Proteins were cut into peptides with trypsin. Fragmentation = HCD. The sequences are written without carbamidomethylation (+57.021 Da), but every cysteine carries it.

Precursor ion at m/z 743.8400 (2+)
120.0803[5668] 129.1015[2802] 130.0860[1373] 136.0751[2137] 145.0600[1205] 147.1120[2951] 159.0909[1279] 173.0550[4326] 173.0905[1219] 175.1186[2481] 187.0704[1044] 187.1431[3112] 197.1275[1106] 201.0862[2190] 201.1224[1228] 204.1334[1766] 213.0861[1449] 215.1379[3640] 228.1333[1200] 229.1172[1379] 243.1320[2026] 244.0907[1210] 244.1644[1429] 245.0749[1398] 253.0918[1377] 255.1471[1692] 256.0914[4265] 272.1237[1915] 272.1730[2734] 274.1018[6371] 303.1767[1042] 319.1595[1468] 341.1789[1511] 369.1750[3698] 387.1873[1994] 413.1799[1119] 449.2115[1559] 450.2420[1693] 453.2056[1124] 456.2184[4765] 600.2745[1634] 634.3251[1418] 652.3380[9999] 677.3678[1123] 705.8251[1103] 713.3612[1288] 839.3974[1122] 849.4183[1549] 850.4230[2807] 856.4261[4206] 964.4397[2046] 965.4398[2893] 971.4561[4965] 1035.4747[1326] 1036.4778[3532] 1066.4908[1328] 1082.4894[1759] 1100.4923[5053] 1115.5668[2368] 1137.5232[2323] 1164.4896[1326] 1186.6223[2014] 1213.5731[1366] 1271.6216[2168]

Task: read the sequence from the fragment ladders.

Precursor (2+) at m/z 743.8400: neutral mass 1485.665 Da.

With water plus a proton (19.018) as the starting point, the y ladder from the C-terminus reads:
y1 147.1120: +128.0942 = K
y2 204.1334: +57.0214 = G
y3 319.1595: +115.0261 = D
y4 456.2184: +137.0589 = H
y6 652.3380: +196.1196 = maybe P + V; order not shown
y8 856.4261: +204.0881 = maybe F + G; order not shown
y9 971.4561: +115.0300 = D
y10 1100.4923: +129.0362 = E
y11 1213.5731: +113.0808 = L/I
Gap from the last y ion to MH+: 273.10 = maybe C(+57.02) + L/I, or S + W; order not shown

b series read N-terminus first; origin at a proton (1.007):
b ion 173.0550: +172.0477 = maybe D + G; order not shown
b ion 274.1018: +101.0468 = T
b ion 387.1873: +113.0855 = L/I

Combined: {172.0477}TLED{204.0881}{196.1196}HDGK. These steps give only the mass of each gap. Leu and Ile weigh the same, so both are written L.

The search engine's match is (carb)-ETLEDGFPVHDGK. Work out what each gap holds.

Gap 172.0477 -> (carb)-E (172.048)
Gap 204.0881 -> GF (204.090)
Gap 196.1196 -> PV (196.121)
Peptide mass: 1485.674 Da (calculated).

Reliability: 0.99
Assigned peaks: 652.3380 y6, 274.1018 b2, 120.0803 F immonium, 1100.4923 y10, 971.4561 y9, 456.2184 y4, 173.0550 b1, 256.0914 b2-18, 856.4261 y8, 369.1750 b3-18, 215.1379 int TL, 187.1431 int TL-28, 147.1120 y1, 129.1015 y1-18, 243.1320 int LE, 387.1873 b3, 204.1334 y2, 1082.4894 y10-18, 449.2115 int PVHD, 319.1595 y3, 634.3251 y6-18, 245.0749 int ED, 253.0918 int HD, 130.0860 y1-17, 1213.5731 y11, 145.0600 a1, 839.3974 y8-17, 197.1275 int PV